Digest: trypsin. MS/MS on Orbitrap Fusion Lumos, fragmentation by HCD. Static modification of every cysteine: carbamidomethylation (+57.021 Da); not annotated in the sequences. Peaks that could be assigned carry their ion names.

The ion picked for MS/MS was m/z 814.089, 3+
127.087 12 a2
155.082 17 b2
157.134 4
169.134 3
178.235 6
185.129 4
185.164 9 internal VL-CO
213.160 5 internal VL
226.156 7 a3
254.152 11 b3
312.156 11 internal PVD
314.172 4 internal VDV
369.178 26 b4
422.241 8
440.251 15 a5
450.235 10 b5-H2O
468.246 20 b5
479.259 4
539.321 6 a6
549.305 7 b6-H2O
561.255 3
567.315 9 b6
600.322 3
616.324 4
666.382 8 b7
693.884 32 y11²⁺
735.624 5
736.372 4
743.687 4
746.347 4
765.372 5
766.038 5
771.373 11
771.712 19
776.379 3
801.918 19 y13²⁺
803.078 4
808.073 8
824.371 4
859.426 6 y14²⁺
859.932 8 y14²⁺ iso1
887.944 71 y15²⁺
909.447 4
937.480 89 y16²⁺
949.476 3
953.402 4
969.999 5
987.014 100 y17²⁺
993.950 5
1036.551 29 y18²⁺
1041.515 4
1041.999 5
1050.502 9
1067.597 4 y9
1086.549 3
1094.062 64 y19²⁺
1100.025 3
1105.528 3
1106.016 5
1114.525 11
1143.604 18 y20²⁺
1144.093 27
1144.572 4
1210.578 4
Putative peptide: GPVDVVVGDTDYRGFAVLYLER (confidence 90%)
Elemental formula: C111H170N28O34
Share of listed intensity explained: 74%
Precursor neutral mass: 2439.245 Da